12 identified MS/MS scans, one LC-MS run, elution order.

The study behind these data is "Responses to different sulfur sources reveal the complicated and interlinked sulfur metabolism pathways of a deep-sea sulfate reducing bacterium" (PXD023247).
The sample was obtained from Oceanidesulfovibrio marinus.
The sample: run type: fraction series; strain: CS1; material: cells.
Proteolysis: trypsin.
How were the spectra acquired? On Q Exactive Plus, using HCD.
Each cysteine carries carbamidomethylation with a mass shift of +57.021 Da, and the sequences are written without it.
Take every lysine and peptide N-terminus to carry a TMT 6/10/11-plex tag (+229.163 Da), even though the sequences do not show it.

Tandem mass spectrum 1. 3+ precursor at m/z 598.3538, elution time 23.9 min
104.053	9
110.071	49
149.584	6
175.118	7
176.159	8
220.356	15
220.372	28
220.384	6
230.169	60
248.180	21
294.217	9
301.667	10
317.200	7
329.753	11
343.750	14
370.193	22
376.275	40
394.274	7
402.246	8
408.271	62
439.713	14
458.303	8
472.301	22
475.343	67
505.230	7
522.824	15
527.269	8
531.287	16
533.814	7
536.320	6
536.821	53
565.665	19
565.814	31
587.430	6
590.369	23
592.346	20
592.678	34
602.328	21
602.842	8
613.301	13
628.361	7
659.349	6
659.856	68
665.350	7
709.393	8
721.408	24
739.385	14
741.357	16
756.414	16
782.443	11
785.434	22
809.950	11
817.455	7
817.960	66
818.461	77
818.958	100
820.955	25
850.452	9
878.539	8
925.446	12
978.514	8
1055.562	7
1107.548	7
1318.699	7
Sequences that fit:
  KVEQEMDVK - 99%
Marked peaks: 376.275: y_1, 475.343: y_2, 590.369: y_3, 721.408: y_4, 850.452: y_5, 978.514: y_6, 1107.548: y_7, 587.430: b_1, 294.217: b_1^2, 343.750: b_2^2, 408.271: b_3^2, 472.301: b_4^2, 536.821: b_5^2, 1318.699: b_7, 659.856: b_7^2, 709.393: b_8^2, 592.346: parent-H2O^3, 592.678: parent-NH3^3, 104.053: immonium M, 230.169: intact tag
Looks chimeric with: NNLGQLGEHAEGIGR (3+), giving 175.118: y_1, 402.246: y_4, 531.287: y_5, 602.328: y_6, 628.361: b_4, 739.385: y_7, 756.414: b_5, 925.446: y_9, 1055.562: b_8

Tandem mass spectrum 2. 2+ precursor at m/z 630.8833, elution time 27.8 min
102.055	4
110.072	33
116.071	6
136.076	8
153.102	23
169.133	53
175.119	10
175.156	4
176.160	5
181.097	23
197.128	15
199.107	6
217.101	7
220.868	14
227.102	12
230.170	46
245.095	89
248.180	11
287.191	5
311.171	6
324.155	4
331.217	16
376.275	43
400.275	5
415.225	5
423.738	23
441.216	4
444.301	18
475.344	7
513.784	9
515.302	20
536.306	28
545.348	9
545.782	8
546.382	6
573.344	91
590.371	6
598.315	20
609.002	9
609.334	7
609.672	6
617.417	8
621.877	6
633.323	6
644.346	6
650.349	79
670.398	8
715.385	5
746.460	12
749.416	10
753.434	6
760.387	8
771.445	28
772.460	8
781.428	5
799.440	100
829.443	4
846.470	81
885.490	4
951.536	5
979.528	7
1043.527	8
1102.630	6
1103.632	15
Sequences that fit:
  GLDEAGIK - 90%
Marked peaks: 376.275: y_1, 546.382: y_3, 617.417: y_4, 746.460: y_5, 287.191: b_1, 400.275: b_2, 515.302: b_3, 644.346: b_4, 715.385: b_5, 885.490: b_7, 621.877: parent-H2O^2, 102.055: immonium E, 230.170: intact tag
Looks chimeric with: TLEPEPM(ox)PVNCK (3+), giving 444.301: b_2, 536.306: y_2, 573.344: b_3, 650.349: y_3, 670.398: b_4, 749.416: y_4, 799.440: b_5, 846.470: y_5, 1043.527: b_7

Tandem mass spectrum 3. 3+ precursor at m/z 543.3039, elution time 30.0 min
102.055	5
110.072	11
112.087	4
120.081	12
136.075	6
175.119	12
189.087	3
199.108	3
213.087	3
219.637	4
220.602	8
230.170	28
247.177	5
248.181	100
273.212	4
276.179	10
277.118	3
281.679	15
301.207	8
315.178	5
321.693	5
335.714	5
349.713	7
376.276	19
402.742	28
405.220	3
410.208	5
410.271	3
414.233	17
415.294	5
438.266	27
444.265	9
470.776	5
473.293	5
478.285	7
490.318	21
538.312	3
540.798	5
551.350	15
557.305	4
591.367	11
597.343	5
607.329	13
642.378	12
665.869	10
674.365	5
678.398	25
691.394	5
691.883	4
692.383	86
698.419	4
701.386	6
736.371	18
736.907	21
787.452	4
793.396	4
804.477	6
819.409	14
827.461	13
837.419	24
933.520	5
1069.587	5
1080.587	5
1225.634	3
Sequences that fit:
  TFEETISTNK - 99%
Marked peaks: 376.276: y_1, 490.318: y_2, 591.367: y_3, 678.398: y_4, 478.285: b_2, 607.329: b_3, 736.371: b_4, 837.419: b_5, 473.293: y_2-NH3, 819.409: b_5-H2O, 102.055: immonium E, 120.081: immonium F, 230.170: intact tag

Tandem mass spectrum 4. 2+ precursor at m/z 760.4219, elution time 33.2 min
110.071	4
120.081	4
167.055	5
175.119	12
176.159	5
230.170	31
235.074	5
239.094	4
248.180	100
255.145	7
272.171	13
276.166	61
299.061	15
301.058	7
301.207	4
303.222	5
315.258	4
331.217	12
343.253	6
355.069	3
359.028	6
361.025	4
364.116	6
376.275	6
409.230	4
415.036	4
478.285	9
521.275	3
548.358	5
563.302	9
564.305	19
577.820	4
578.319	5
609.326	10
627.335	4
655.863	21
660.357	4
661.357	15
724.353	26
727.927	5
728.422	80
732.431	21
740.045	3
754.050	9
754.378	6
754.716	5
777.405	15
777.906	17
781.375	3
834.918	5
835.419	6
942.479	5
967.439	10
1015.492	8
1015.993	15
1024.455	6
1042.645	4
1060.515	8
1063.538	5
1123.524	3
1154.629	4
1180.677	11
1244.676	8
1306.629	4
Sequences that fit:
  LM(ox)AEGAVVIDTR - 90%
Marked peaks: 175.119: y_1, 276.166: y_2, 343.253: b_1, 1244.676: b_10, 942.479: y_9-NH3, 1180.677: b_10-CH4SO, 315.258: a_1, 728.422: parent-CH4SO^2, 230.170: intact tag

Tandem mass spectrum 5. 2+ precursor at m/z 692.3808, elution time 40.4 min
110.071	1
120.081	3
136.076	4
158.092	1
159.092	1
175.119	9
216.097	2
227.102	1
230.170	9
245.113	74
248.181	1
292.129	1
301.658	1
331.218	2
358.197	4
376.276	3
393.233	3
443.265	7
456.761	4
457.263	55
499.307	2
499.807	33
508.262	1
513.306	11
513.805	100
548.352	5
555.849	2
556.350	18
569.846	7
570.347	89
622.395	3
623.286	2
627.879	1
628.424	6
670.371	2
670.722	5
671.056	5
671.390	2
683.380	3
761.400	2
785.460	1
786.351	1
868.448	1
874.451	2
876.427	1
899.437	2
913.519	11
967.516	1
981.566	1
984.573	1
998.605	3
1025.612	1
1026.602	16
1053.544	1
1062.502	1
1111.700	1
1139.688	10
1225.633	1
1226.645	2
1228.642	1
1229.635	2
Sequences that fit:
  TFTMASVIER - 90%
Marked peaks: 175.119: y_1, 1053.544: y_9, 331.218: b_1, 868.448: b_6, 967.516: b_7, 158.092: y_1-NH3, 683.380: parent-H2O^2, 120.081: immonium F, 230.170: intact tag
Looks chimeric with: YDDYLYFR (2+), giving 508.262: b_2, 623.286: b_3, 761.400: y_5, 786.351: b_4, 876.427: y_6, 899.437: b_5, 1062.502: b_6

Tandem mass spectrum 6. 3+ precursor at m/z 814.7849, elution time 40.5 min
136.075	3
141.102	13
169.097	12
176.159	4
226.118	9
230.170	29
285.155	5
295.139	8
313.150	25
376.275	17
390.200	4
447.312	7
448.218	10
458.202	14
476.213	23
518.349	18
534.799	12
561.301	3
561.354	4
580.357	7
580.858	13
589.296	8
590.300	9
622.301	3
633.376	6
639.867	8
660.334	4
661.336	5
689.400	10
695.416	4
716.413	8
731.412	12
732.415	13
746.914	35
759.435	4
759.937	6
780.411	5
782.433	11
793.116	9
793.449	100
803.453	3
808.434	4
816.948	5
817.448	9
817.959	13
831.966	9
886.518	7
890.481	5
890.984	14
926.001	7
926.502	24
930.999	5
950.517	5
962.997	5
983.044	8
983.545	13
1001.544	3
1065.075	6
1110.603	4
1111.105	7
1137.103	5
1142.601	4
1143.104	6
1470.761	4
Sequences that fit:
  CTGYKPLVDAVM(ox)DAAK - 99%
Marked peaks: 376.275: y_1, 447.312: y_2, 518.349: y_3, 633.376: y_4, 780.411: y_5, 950.517: y_7, 390.200: b_1, 534.799: b_5^2, 639.867: b_7^2, 689.400: b_8^2, 746.914: b_9^2, 782.433: b_10^2, 831.966: b_11^2, 962.997: b_13^2, 716.413: y_5-CH4SO, 886.518: y_7-CH4SO, 1001.544: y_8-CH4SO, 793.449: parent-CH4SO^3, 136.075: immonium Y, 230.170: intact tag

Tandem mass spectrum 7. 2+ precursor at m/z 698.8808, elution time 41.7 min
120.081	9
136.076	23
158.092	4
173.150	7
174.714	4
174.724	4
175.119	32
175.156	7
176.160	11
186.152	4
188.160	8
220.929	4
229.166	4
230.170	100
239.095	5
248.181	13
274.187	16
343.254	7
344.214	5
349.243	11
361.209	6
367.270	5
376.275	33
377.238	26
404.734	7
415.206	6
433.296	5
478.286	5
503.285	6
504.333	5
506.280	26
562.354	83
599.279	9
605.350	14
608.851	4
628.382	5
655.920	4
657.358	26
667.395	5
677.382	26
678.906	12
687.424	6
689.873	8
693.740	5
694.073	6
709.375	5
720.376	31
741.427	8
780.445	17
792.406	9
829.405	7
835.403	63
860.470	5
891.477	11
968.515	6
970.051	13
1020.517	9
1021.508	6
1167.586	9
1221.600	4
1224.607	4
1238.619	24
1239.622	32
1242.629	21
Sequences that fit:
  FEVDDWK - 99%
Marked peaks: 376.275: y_1, 562.354: y_2, 677.382: y_3, 792.406: y_4, 891.477: y_5, 1020.517: y_6, 377.238: b_1, 506.280: b_2, 605.350: b_3, 720.376: b_4, 835.403: b_5, 349.243: a_1, 478.286: a_2, 689.873: parent-H2O^2, 120.081: immonium F, 230.170: intact tag

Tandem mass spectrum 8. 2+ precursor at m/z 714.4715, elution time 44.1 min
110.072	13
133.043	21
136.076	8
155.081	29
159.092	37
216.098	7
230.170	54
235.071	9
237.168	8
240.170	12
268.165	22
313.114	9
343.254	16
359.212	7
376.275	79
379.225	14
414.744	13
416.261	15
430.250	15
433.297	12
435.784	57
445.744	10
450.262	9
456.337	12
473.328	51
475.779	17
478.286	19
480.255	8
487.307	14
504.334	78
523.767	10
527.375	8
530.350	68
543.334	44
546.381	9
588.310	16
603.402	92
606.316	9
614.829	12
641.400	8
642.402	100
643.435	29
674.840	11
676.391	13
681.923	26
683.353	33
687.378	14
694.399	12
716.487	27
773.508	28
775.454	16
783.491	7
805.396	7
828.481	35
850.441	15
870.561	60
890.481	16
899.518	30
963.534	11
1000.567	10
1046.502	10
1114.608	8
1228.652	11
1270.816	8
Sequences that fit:
  LLAQQVLGK - 90%
Marked peaks: 376.275: y_1, 433.297: y_2, 546.381: y_3, 773.508: y_5, 343.254: b_1, 456.337: b_2, 527.375: b_3, 783.491: b_5, 478.286: y_7-NH3^2, 230.170: intact tag
Looks chimeric with: TFPTVDCSSCILGPK (3+), giving 473.328: y_2, 530.350: y_3, 643.435: y_4, 775.454: b_5, 890.481: b_6

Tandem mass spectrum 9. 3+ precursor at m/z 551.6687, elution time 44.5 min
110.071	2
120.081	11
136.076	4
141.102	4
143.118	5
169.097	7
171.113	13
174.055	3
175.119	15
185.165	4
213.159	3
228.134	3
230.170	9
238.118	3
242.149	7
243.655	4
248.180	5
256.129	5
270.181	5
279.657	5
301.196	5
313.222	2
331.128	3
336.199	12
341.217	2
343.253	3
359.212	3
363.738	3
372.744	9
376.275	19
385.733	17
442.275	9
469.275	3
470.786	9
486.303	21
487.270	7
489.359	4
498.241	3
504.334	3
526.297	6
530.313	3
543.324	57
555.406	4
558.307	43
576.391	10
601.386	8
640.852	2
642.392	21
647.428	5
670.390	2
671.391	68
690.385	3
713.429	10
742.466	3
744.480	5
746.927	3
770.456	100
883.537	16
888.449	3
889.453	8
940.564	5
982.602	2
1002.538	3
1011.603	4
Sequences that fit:
  EQALVLGAVGPTLR - 99%
Marked peaks: 175.119: y_1, 486.303: y_4, 243.655: y_4^2, 543.324: y_5, 642.392: y_6, 713.429: y_7, 385.733: y_8^2, 442.275: y_9^2, 982.602: y_10, 359.212: b_1, 487.270: b_2, 558.307: b_3, 671.391: b_4, 770.456: b_5, 883.537: b_6, 940.564: b_7, 1011.603: b_8, 469.275: y_4-NH3, 526.297: y_5-NH3, 530.313: a_3, 742.466: a_5, 143.118: LG-CO internal, 171.113: LG internal, 185.165: LV-CO internal, 213.159: LV internal, 228.134: GAV internal, 238.118: GPT-H2O internal, 242.149: LGA internal, 256.129: GPT internal, 270.181: VLG internal, 341.217: VLGA internal, 230.170: intact tag

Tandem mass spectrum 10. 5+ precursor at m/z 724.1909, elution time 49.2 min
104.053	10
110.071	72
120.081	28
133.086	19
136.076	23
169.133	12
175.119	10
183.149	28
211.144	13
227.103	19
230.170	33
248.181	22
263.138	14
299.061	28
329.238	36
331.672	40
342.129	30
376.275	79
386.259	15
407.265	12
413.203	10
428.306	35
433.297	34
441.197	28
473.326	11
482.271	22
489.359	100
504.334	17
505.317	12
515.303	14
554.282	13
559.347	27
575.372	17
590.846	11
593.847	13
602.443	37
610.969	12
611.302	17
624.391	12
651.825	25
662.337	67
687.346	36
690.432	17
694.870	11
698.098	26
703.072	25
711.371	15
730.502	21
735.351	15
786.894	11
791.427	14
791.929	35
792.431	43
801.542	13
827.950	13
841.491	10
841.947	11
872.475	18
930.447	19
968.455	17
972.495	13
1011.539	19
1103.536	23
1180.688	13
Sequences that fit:
  GVEM(ox)PLPEDVIVAPELSENATPHLQTVEK - 90%
Marked peaks: 376.275: y_1, 505.317: y_2, 1180.688: y_8, 590.846: y_8^2, 841.947: y_13^2, 1011.539: y_16^2, 386.259: b_2, 515.303: b_3, 662.337: b_4, 872.475: b_6, 342.129: PED internal, 441.197: PEDV internal, 554.282: PEDVI internal, 104.053: immonium M, 110.071: immonium H, 230.170: intact tag

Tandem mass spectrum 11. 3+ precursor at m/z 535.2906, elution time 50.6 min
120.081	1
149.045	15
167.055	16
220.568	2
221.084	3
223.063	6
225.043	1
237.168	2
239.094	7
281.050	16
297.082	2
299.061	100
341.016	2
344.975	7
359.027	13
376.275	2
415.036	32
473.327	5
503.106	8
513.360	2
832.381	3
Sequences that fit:
  DWWDLADPK - 90%
Marked peaks: 376.275: y_1, 473.327: y_2, 237.168: y_2^2, 832.381: b_4

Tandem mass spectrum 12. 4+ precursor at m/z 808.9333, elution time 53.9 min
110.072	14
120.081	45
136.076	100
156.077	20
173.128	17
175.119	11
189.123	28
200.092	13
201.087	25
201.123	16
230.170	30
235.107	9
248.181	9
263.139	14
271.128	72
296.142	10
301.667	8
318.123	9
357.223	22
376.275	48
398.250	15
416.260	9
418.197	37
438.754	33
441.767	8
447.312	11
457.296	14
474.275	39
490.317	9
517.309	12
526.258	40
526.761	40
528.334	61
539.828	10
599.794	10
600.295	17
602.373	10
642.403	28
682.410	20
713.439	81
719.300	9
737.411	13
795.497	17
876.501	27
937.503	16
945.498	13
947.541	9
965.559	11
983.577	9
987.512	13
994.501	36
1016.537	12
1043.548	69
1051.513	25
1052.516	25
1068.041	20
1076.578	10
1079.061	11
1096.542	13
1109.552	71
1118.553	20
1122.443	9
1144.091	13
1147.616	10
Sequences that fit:
  DILAAYAEAPDEKLEEAGEEITLAGR - 90%
Marked peaks: 175.119: y_1, 416.260: y_4, 517.309: y_5, 945.498: y_9, 1016.537: y_10, 937.503: y_15^2, 1043.548: y_17^2, 1079.061: y_18^2, 642.403: b_4, 713.439: b_5, 876.501: b_6, 947.541: b_7, 1076.578: b_8, 1147.616: b_9, 398.250: y_4-H2O, 136.076: immonium Y, 230.170: intact tag